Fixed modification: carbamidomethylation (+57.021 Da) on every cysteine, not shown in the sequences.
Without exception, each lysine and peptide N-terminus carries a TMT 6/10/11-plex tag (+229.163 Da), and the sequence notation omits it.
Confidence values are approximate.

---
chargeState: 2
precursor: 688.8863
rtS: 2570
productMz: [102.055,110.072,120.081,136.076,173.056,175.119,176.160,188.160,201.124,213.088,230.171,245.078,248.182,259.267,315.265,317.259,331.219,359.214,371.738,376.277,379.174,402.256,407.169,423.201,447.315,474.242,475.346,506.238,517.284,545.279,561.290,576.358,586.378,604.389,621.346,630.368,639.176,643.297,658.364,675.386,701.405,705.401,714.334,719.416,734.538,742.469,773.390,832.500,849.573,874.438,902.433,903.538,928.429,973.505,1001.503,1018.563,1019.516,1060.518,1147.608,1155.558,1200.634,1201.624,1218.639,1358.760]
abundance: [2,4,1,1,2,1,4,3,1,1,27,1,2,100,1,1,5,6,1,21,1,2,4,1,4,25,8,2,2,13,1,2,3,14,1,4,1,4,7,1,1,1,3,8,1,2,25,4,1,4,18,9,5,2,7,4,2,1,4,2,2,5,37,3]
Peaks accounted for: 230.17 [whole tag] | 773.39 [b5+] | 474.24 [b2+] | 376.28 [y1+] | 902.43 [b6+] | 604.39 [y3+] | 545.28 [b3+] | 903.54 [y6+] | 475.35 [y2+] | 719.42 [y4+] | 1001.50 [b7+] | 658.36 [b4+] | 359.21 [b1+] | 331.22 [a1+] | 1018.56 [y7+] | 832.50 [y5+] | 874.44 [a6+] | 630.37 [a4+] | 586.38 [y3-H2O+] | 517.28 [a3+] | 973.51 [a7+] | 102.06 [imm(E)] | 245.08 [int N(deam)E] | 701.41 [y4-H2O+]
First choice: EDAIN(deam)EVK - 0.99
Monoisotopic mass: 1375.7601 Da; Intensity explained: 50%; Bonds covered: 7 of 7; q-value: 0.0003; Measured neutral mass: 1375.758 Da

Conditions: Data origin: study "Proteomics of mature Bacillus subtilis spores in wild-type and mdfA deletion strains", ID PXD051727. Sample species: Bacillus subtilis PY79. Sample conditions: strain: PY79; material: mature spores; extract: high pH reversed-phase peptide fraction; fraction: 1. Protease for the digest: trypsin. MS used: Orbitrap Fusion.